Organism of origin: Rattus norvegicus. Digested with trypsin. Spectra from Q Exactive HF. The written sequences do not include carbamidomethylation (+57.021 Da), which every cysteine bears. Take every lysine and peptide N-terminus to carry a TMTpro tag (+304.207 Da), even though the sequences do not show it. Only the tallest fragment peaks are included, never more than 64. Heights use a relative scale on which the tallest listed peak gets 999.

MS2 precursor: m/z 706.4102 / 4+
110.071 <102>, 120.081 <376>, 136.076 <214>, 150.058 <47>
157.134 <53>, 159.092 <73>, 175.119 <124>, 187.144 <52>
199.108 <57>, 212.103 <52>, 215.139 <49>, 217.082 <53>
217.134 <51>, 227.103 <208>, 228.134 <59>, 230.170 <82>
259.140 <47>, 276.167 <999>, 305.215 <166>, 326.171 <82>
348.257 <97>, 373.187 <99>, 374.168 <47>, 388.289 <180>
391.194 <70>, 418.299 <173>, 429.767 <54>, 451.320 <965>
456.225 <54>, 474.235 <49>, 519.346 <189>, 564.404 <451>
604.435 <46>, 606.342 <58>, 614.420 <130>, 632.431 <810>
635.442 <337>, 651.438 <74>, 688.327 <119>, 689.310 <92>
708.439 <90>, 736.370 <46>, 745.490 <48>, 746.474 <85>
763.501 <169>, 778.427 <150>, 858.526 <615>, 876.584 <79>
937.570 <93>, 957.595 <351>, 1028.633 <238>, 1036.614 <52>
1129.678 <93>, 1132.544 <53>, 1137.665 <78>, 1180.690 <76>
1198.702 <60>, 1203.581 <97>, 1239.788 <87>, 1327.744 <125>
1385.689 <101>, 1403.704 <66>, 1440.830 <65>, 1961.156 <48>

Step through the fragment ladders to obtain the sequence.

Neutral precursor mass: 2821.612 Da, from m/z 706.4102 at charge 4+.

Reading from the C-terminal end, the y series starts at water plus a proton (19.018):
y1 451.320: +432.302 = K(+304.21)
y2 564.404: +113.084 = L/I
y3 635.442: +71.038 = A
y4 763.501: +128.059 = Q
y5 876.584: +113.083 = L/I
y6 1036.614: +160.030 = C(+57.02)
y7 1137.665: +101.051 = T
MH+ - last y ion: 1684.95 = a gap, not read here

b-ion series, N-terminus onward, starting at 1.007 (a proton):
b1 418.299: +417.292 = L/I with the terminal +304.21
b2 519.346: +101.047 = T
b3 632.431: +113.085 = L/I
b5 858.526: +226.095 = a gap consistent with E + P
b6 957.595: +99.069 = V
b7 1028.633: +71.038 = A
b8 1129.678: +101.045 = T

Given the precursor mass, the b ion at 1129.678 and the y ion at 1137.665 break bonds that are 556.28 apart: a gap, not read here

Partial sequence: LTL{226.095}VAT{556.28}TCLQALK. Mass does not tell L from I, so L stands for either.

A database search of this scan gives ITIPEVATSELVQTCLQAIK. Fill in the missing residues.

PE accounts for the 226.095 gap (calc. 226.095).
SELVQ accounts for the 556.28 gap (calc. 556.286).
Its calculated mass is 2821.612 Da, and the precursor gives 2821.612.

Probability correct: 0.99
Fragment assignments: 451.320 [y1], 632.431 [b3], 858.526 [b5], 564.404 [y2], 957.595 [b6], 635.442 [y3], 1028.633 [b7], 227.103 [int. PE], 519.346 [b2], 418.299 [b1], 763.501 [y4], 305.215 [tag ion], 614.420 [b3-H2O], 1327.744 [b10-H2O], 1129.678 [b8], 746.474 [y4-NH3], 326.171 [int. PEV], 876.584 [y5], 1137.665 [y7], 1440.830 [b11-H2O], 1198.702 [b9-H2O], 228.134 [int. VQ], 199.108 [int. PE-CO], 217.082 [int. SE], 1036.614 [y6], 187.144 [int. TI-CO], 215.139 [int. TI], 745.490 [y4-H2O], 604.435 [a3]